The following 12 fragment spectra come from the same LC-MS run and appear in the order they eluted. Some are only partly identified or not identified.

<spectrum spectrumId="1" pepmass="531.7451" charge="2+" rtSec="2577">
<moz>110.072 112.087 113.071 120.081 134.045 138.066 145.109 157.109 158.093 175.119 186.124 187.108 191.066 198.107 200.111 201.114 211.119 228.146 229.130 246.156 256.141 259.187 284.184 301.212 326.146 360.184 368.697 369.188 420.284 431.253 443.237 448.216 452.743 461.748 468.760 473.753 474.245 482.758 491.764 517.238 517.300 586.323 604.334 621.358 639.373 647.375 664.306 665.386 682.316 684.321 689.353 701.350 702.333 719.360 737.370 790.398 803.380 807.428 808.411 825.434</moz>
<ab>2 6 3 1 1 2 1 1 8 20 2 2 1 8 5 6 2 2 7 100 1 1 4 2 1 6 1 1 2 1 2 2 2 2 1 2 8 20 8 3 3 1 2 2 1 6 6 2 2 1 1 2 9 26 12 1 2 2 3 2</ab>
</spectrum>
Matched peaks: 112.087 immonium R-NH3, 120.081 immonium F, 145.109 whole tag, 157.109 y1-H2O, 158.093 y1-NH3, 175.119 y1, 228.146 y2-H2O, 229.130 y2-NH3, 246.156 y2, 301.212 b1, 360.184 b5-H3PO4^2+, 420.284 a2, 431.253 b2-NH3, 448.216 y4, 482.758 p-H3PO4^2+, 517.238 y5-H3PO4, 517.300 b3-H3PO4, 604.334 b4-H3PO4, 664.306 y6-H3PO4, 719.360 b5-H3PO4, 790.398 b6-H3PO4
Possible sequences:
* [+144.1021]-RFS[+79.9663]SDAR - 95%
Modified residues: an iTRAQ 4-plex tag on the N-terminus and phosphorylation on S3
Cleavages seen: 4 of 6
Taxon: Mus musculus
Precursor neutral mass: 1061.476 Da

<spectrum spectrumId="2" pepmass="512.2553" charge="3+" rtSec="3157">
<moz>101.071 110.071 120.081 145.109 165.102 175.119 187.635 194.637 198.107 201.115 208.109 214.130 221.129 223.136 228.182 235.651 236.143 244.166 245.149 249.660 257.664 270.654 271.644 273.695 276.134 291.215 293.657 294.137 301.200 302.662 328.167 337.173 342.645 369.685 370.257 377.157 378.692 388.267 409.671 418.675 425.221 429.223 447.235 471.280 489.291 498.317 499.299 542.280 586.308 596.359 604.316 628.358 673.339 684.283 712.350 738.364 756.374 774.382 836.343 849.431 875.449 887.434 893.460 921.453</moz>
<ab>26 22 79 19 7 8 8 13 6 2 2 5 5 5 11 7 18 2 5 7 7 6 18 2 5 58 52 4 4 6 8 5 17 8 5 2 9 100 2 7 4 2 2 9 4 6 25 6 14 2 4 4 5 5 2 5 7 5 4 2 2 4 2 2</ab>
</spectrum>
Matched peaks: 101.071 immonium Q, 120.081 immonium F, 145.109 whole tag, 194.637 y2^2+, 236.143 b3-H3PO4^2+, 276.134 int(FQ), 291.215 y1, 293.657 b4-H3PO4^2+, 337.173 b5-H3PO4^2+, 342.645 b4^2+, 370.257 y2-H2O, 377.157 b5-H2O^2+, 388.267 y2, 471.280 b3-H3PO4, 498.317 y3-H2O, 499.299 y3-NH3, 586.308 b4-H3PO4, 673.339 b5-H3PO4, 684.283 b4, 774.382 b6-H3PO4, 921.453 b7-H3PO4
Possible sequences:
* [+144.1021]-RTS[+79.9663]DSTFQPK[+144.1021] - 65%
* [+144.1021]-RT[+79.9663]SDSTFQPK[+144.1021] - 25%
The fragments leave the site open.
Taxon: Mus musculus
Precursor neutral mass: 1533.744 Da

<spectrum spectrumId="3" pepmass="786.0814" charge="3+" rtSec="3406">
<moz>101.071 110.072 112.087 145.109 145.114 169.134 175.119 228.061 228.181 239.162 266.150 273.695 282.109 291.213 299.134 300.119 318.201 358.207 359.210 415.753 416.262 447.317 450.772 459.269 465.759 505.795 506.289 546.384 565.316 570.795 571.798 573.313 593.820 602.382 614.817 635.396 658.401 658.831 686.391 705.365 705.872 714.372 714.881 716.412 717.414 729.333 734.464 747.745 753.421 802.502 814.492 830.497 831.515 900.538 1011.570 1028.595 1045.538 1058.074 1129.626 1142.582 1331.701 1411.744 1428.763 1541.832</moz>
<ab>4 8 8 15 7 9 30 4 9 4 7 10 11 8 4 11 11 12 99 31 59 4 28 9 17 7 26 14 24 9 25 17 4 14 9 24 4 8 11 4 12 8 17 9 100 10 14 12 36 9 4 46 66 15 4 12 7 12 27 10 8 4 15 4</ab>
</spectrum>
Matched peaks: 101.071 immonium Q, 112.087 immonium R-NH3, 145.109 whole tag, 175.119 y1, 282.109 int(PSD-H2O), 300.119 int(PSD), 318.201 y4^2+, 359.210 b4^2+, 415.753 b5^2+, 416.262 y6^2+, 447.317 y2, 450.772 y7-H3PO4^2+, 459.269 int(AK[+144.1021]D), 602.382 b3, 635.396 y4, 714.372 b11-H3PO4^2+, 714.881 y12-H3PO4^2+, 717.414 b4, 734.464 y5, 753.421 p-H3PO4^3+, 802.502 a5, 814.492 y6-NH3, 830.497 b5, 831.515 y6, 900.538 y7-H3PO4, 1028.595 y8-H3PO4, 1331.701 y11-H3PO4, 1428.763 y12-H3PO4, 1541.832 y13-H3PO4
Possible sequences:
* [+144.1021]-NAK[+144.1021]DIPSDTQS[+79.9663]PVSTK[+144.1021]R - 99%
Modified residues: an iTRAQ 4-plex tag on the N-terminus, an iTRAQ 4-plex tag on K3, phosphorylation on S11 and an iTRAQ 4-plex tag on K16
Cleavages seen: 8 of 16
Taxon: Mus musculus
Precursor neutral mass: 2355.222 Da

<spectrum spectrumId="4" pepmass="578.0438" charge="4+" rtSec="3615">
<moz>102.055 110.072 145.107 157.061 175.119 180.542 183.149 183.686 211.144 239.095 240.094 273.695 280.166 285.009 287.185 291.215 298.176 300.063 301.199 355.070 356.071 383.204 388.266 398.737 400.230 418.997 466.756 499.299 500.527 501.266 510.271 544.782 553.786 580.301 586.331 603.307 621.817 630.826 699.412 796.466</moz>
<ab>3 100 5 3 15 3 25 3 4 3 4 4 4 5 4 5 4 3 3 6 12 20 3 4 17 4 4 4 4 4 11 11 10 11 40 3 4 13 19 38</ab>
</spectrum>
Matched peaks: 110.072 immonium H, 175.119 y1, 183.149 int(PI-CO), 211.144 int(PI), 280.166 int(PIS-H2O), 287.185 b3-H3PO4^2+, 298.176 int(PIS), 383.204 y4-NH3, 398.737 y8^2+, 400.230 y4, 466.756 b7-H3PO4^2+, 499.299 y5, 510.271 b8-H3PO4^2+, 553.786 b9-H3PO4^2+, 586.331 y6, 699.412 y7, 796.466 y8
Possible sequences:
* [+144.1021]-SK[+144.1021]S[+79.9663]QSSGSSATHPISVPGAR - 40%
* [+144.1021]-S[+79.9663]K[+144.1021]SQSSGSSATHPISVPGAR - 35%
* [+144.1021]-SK[+144.1021]SQSS[+79.9663]GSSATHPISVPGAR - 10%
* [+144.1021]-SK[+144.1021]SQS[+79.9663]SGSSATHPISVPGAR - 10%
The fragments leave the site open.
Taxon: Mus musculus
Precursor neutral mass: 2308.146 Da

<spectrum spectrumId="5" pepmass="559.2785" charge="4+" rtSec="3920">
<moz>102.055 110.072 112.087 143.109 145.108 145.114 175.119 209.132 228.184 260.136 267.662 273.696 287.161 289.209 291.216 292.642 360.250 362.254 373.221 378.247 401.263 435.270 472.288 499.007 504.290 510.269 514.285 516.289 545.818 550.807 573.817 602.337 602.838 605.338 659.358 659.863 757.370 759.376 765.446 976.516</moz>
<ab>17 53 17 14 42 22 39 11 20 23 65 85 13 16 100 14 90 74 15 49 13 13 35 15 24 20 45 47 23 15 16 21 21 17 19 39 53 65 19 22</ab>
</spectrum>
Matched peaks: 110.072 immonium H, 112.087 immonium R-NH3, 145.108 whole tag, 209.132 y3-H2O^2+, 260.136 b1, 291.216 y1, 373.221 b2, 378.247 y2, 435.270 y3, 472.288 b3, 504.290 y4-H3PO4, 602.337 b10^2+, 602.838 b10^2+ iso1, 659.358 b11^2+, 765.446 b5
Possible sequences:
* [+144.1021]-DLVHRLPGGNNSNNS[+79.9663]GSK[+144.1021] - 85%
* [+144.1021]-DLVHRLPGGNNS[+79.9663]NNSGSK[+144.1021] - 10%
The fragments leave the site open.
Modified residues: an iTRAQ 4-plex tag on the N-terminus, phosphorylation on S15 and an iTRAQ 4-plex tag on K18
Cleavages seen: 9 of 17
Taxon: Mus musculus
Precursor neutral mass: 2233.085 Da

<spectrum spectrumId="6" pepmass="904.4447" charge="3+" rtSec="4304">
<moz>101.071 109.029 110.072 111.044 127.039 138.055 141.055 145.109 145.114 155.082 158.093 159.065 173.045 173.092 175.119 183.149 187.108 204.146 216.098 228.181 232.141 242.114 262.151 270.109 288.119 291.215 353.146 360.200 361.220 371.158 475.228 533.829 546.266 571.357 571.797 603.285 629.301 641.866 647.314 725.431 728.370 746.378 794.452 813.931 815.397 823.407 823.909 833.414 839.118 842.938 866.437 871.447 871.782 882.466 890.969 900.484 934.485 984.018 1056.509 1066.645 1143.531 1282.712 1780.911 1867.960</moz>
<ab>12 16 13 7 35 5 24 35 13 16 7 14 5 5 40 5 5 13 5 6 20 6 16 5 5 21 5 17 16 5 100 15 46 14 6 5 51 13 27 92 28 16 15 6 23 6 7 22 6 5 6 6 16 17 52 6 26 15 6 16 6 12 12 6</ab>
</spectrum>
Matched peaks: 101.071 immonium Q, 145.109 whole tag, 155.082 int(PG), 158.093 y1-NH3, 173.092 int(AT), 175.119 y1, 187.108 int(VS), 204.146 a1, 216.098 int(QS), 232.141 b1, 242.114 int(SPG), 262.151 y2, 270.109 int(DAT-H2O), 288.119 int(DAT), 360.200 b2, 361.220 y3, 371.158 int(PGSE), 475.228 b3, 533.829 y9-H3PO4^2+, 546.266 b4, 571.357 y5, 629.301 b5-H2O, 641.866 y11-H3PO4^2+, 647.314 b5, 725.431 y7, 728.370 b6-H2O, 746.378 b6, 794.452 y8-H3PO4, 813.931 y14-H3PO4^2+, 815.397 b7-H2O, 833.414 b7, 871.782 p-H3PO4^3+, 890.969 y16-H3PO4^2+, 934.485 y17-H3PO4^2+, 984.018 y18-H3PO4^2+, 1056.509 b10-H2O, 1066.645 y9-H3PO4, 1867.960 y17-H3PO4
Possible sequences:
* [+144.1021]-SQDATVSPGSEQSEK[+144.1021]S[+79.9663]PGPIVSR - 99%
Modified residues: an iTRAQ 4-plex tag on the N-terminus, an iTRAQ 4-plex tag on K15 and phosphorylation on S16
Cleavages seen: 12 of 22
Taxon: Mus musculus
Precursor neutral mass: 2710.312 Da

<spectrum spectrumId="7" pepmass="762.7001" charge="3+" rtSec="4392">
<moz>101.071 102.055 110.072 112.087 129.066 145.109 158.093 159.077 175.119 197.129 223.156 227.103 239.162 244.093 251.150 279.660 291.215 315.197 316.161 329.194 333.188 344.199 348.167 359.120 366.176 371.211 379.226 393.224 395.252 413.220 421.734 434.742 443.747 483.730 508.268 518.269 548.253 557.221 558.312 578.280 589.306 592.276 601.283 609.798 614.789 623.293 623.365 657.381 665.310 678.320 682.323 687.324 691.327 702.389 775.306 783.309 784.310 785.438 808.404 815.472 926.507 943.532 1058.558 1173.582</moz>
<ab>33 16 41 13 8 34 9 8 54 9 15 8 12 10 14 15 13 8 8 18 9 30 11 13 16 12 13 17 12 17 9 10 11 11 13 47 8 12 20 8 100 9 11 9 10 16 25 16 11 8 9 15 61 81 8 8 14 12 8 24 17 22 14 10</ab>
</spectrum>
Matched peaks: 101.071 immonium Q, 102.055 immonium E, 112.087 immonium R-NH3, 129.066 int(AG), 145.109 whole tag, 158.093 y1-NH3, 159.077 int(SA), 175.119 y1, 244.093 int(DQ), 279.660 b4-H3PO4^2+, 316.161 y3-NH3, 329.194 b5-H3PO4^2+, 333.188 y3, 359.120 int(DDQ), 393.224 b6-H3PO4^2+, 443.747 b7-H3PO4^2+, 483.730 b7-H2O^2+, 508.268 b8-H3PO4^2+, 518.269 y5, 548.253 b8-H2O^2+, 558.312 b4-H3PO4, 589.306 y6, 623.293 b10-H3PO4^2+, 657.381 b5-H3PO4, 687.324 b11-H3PO4^2+, 702.389 y7, 785.438 b6-H3PO4, 815.472 y8, 926.507 y9-NH3, 943.532 y9, 1058.558 y10, 1173.582 y11
Possible sequences:
* [+144.1021]-SRTS[+79.9663]VQTEDDQLIAGQSAR - 65%
* [+144.1021]-S[+79.9663]RTSVQTEDDQLIAGQSAR - 15%
* [+144.1021]-SRT[+79.9663]SVQTEDDQLIAGQSAR - 15%
The fragments leave the site open.
Precursor neutral mass: 2285.078 Da

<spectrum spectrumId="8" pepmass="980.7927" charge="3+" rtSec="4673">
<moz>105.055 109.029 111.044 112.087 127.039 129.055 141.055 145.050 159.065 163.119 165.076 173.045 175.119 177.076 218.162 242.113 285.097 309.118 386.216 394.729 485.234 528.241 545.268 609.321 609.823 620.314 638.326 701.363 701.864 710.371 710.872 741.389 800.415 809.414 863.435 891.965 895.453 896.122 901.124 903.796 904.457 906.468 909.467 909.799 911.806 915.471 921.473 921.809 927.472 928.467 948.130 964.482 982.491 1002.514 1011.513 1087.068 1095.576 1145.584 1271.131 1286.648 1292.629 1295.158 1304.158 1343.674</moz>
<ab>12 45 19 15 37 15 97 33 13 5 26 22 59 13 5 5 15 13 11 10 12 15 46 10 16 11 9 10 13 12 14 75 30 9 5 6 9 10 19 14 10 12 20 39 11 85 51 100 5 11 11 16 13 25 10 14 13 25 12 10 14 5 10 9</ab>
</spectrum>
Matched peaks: 112.087 immonium R-NH3, 175.119 y1, 218.162 a1, 242.113 int(PGS), 386.216 b3-H2O, 528.241 y5-NH3, 545.268 y5, 609.321 y12-H3PO4^2+, 620.314 b5-H2O, 638.326 b5, 701.363 y14-H3PO4^2+, 701.864 y14-H3PO4^2+ iso1, 741.389 y7, 800.415 y16-H3PO4^2+, 863.435 b7, 948.130 p-H3PO4^3+, 964.482 y10-H3PO4, 1002.514 b8-NH3, 1145.584 b10-H3PO4, 1343.674 b12-H3PO4
Possible sequences:
* [+144.1021]-TGTFSPQRGS[+79.9663]PTPSPRPGS[+79.9663]PVPGSER - 55%
* [+144.1021]-TGTFSPQRGS[+79.9663]PTPS[+79.9663]PRPGSPVPGSER - 15%
* [+144.1021]-TGTFSPQRGS[+79.9663]PT[+79.9663]PSPRPGSPVPGSER - 10%
The fragments leave the site open.
Taxon: Mus musculus
Precursor neutral mass: 2939.356 Da

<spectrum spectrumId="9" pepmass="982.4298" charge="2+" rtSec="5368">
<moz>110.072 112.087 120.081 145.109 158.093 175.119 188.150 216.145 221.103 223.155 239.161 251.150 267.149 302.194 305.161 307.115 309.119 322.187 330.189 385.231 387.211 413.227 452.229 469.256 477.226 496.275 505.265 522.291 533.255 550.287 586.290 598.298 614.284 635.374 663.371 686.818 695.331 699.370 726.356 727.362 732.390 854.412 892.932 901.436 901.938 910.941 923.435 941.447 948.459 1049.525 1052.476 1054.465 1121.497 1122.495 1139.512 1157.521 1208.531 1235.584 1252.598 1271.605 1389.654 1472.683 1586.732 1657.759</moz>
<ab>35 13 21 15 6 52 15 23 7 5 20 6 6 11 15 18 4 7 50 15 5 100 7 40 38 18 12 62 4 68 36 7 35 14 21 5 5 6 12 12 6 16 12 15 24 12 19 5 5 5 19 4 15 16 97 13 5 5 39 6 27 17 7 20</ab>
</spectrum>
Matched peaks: 110.072 immonium H, 112.087 immonium R-NH3, 120.081 immonium F, 145.109 whole tag, 158.093 y1-NH3, 175.119 y1, 188.150 a1, 216.145 b1, 223.155 int(HI-CO), 251.150 int(HI), 302.194 a2, 305.161 y2-NH3, 322.187 y2, 330.189 b2, 413.227 b3-CH4SO, 452.229 y3-NH3, 469.256 y3, 477.226 b3, 550.287 b4-CH4SO, 586.290 a4, 598.298 y4, 614.284 b4, 663.371 b5-CH4SO, 695.331 y11-H3PO4^2+, 699.370 a5, 726.356 y5, 727.362 b5, 854.412 y6, 923.435 y7-H3PO4, 1052.476 y8-H3PO4, 1139.512 y9-H3PO4, 1252.598 y10-H3PO4, 1389.654 y11-H3PO4
Possible sequences:
* [+144.1021]-ANM[+15.9949]HISES[+79.9663]QQEFFR - 85%
* [+144.1021]-ANM[+15.9949]HIS[+79.9663]ESQQEFFR - 10%
The fragments leave the site open.
Modified residues: an iTRAQ 4-plex tag on the N-terminus, oxidation on M3 and phosphorylation on S8
Cleavages seen: 11 of 13
Taxon: Mus musculus
Precursor neutral mass: 1962.845 Da

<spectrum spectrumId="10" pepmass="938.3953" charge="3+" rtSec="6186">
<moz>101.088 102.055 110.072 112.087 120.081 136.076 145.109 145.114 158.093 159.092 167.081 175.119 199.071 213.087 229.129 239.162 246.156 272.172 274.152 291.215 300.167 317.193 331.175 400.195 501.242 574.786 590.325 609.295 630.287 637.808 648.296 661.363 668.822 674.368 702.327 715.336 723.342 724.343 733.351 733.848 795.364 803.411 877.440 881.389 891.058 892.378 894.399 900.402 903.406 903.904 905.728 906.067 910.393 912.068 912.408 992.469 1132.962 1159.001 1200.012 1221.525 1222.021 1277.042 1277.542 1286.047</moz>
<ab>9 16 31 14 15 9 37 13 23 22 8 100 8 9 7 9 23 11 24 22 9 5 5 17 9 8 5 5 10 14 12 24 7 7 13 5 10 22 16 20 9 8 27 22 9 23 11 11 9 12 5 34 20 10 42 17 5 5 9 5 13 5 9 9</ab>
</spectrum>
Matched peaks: 102.055 immonium E, 112.087 immonium R-NH3, 120.081 immonium F, 145.109 whole tag, 158.093 y1-NH3, 159.092 immonium W, 175.119 y1, 229.129 y2-NH3, 246.156 y2, 274.152 b1, 300.167 y3-NH3, 317.193 y3, 331.175 b2, 400.195 b3-H2O, 501.242 b4-H2O, 574.786 y11^2+, 590.325 y6, 609.295 y12-H3PO4^2+, 630.287 b5-H2O, 648.296 b5, 661.363 y7, 724.343 y14-H3PO4^2+, 795.364 b6, 877.440 y9, 892.378 b7-H2O, 903.406 y17-H3PO4^2+, 903.904 y17-H3PO4^2+ iso1, 905.728 p-H3PO4^3+, 910.393 b7, 992.469 y10, 1200.012 b21-H3PO4^2+, 1221.525 y23-H3PO4^2+
Possible sequences:
* [+144.1021]-EGSTEFDWGDETS[+79.9663]RDSEASSVAAR - 90%
* [+144.1021]-EGSTEFDWGDET[+79.9663]SRDSEASSVAAR - 10%
The fragments leave the site open.
Modified residues: an iTRAQ 4-plex tag on the N-terminus and phosphorylation on S13
Cleavages seen: 13 of 23
Taxon: Mus musculus
Precursor neutral mass: 2812.164 Da

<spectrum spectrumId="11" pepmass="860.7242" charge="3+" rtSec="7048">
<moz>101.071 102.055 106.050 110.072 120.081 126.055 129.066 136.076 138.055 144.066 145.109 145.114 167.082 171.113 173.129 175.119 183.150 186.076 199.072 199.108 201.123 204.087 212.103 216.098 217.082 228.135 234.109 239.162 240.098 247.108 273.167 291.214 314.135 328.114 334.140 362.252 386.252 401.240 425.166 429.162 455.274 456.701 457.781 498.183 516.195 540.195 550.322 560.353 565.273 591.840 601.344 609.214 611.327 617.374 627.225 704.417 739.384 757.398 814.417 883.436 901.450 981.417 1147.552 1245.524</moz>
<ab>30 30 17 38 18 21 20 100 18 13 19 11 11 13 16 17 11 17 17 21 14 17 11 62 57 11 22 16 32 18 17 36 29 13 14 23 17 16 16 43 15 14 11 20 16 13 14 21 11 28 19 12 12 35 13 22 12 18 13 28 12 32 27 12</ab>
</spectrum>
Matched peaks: 101.071 immonium Q, 102.055 immonium E, 106.050 y1, 136.076 immonium Y, 145.109 whole tag, 216.098 y2-H2O, 217.082 y2-NH3, 234.109 y2, 273.167 b1, 314.135 int(PTD), 386.252 b2, 429.162 int(PTDD), 455.274 b3-H3PO4, 516.195 int(PTDDS), 757.398 b6-H3PO4, 814.417 b7-H3PO4, 901.450 b8-H3PO4, 981.417 b8-H2O, 1245.524 b10-H2O
Possible sequences:
* [+144.1021]-QLS[+79.9663]SSQGSYTVVQPTDDSLEQS - 55%
* [+144.1021]-QLSSS[+79.9663]QGSYTVVQPTDDSLEQS - 20%
* [+144.1021]-QLSS[+79.9663]SQGSYTVVQPTDDSLEQS - 15%
The fragments leave the site open.
Taxon: Mus musculus
Precursor neutral mass: 2579.151 Da

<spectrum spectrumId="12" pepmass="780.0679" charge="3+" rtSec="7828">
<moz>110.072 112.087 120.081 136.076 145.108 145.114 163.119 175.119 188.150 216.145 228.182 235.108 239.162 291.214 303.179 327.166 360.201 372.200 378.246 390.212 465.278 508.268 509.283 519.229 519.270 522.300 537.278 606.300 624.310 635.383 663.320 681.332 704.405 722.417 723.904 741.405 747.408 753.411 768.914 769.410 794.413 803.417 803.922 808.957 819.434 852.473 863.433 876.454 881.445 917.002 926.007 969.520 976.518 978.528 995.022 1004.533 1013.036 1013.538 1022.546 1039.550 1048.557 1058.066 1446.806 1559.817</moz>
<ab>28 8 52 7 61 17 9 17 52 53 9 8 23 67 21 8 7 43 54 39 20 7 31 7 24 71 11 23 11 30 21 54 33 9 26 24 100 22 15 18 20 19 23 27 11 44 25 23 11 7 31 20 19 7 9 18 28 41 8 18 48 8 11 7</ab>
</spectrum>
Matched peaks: 112.087 immonium R-NH3, 120.081 immonium F, 145.108 whole tag, 188.150 a1, 216.145 b1, 235.108 int(SF), 291.214 y1, 303.179 b2, 372.200 b3-H2O, 378.246 y2, 390.212 b3, 465.278 y3, 509.283 a4, 519.270 b4-H2O, 522.300 y4, 537.278 b4, 606.300 b5-H2O, 624.310 b5, 635.383 y5, 663.320 b6-H2O, 681.332 b6, 704.405 y6-H3PO4, 723.904 y13-H3PO4^2+, 747.408 p-H3PO4^3+, 768.914 b14^2+, 769.410 b14^2+ iso1, 794.413 b7, 803.417 b15-H3PO4^2+, 803.922 b15-H3PO4^2+ iso1, 808.957 y15-H3PO4^2+, 819.434 y7-H3PO4, 852.473 y16-H3PO4^2+, 863.433 b8-H2O, 876.454 y8-H3PO4, 881.445 b8, 926.007 y17-H3PO4^2+, 969.520 y18-H3PO4^2+, 976.518 b9-H2O, 1013.036 y19-H3PO4^2+, 1013.538 y19-H3PO4^2+ iso1, 1446.806 y13-H3PO4
Possible sequences:
* [+144.1021]-ASSFSGISILTRGDS[+79.9663]IGSSK[+144.1021] - 98%
Modified residues: an iTRAQ 4-plex tag on the N-terminus, phosphorylation on S15 and an iTRAQ 4-plex tag on K20
Cleavages seen: 14 of 19
Taxon: Mus musculus
Precursor neutral mass: 2337.182 Da

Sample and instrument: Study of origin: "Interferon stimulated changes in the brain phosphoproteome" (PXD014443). Species sampled: Mus musculus. Sample conditions: material: primary astrocytes; extract: singly phosphorylated peptides; fraction: 2. The peptides come from proteins digested with trypsin. The instrument was Q Exactive.